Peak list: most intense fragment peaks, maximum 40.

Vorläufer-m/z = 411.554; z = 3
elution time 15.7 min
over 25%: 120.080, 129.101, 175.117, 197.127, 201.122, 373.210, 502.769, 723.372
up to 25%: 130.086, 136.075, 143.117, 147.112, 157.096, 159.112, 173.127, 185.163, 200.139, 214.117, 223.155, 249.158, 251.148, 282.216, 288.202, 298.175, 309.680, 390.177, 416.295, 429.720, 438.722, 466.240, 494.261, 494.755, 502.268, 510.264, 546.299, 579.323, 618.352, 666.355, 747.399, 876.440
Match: DLKEESDKLR, 0.99
Modified residues: none; Chemical formula: C51H89N15O20; Theoretical neutral mass: 1231.6408 Da; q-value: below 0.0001; Taxon: Caenorhabditis elegans; Measured neutral mass: 1231.640 Da
Explained peaks: 175.117 y1, 200.139 y3-NH3++, 201.122 a2, 288.202 y2, 309.680 y5++, 373.210 y9+++, 416.295 y3, 429.720 y7-H2O++, 438.722 y7++, 494.261 y8-NH3++, 502.769 y8++, 618.352 y5, 747.399 y6, 876.440 y7

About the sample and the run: This one is from Caenorhabditis elegans. The sample: material: embryos; treatment: heat stress (26 °C); extract: GFP-Trap immunoprecipitation. Proteolysis was carried out with trypsin. Fragmentation: HCD; instrument: Orbitrap Exploris 480.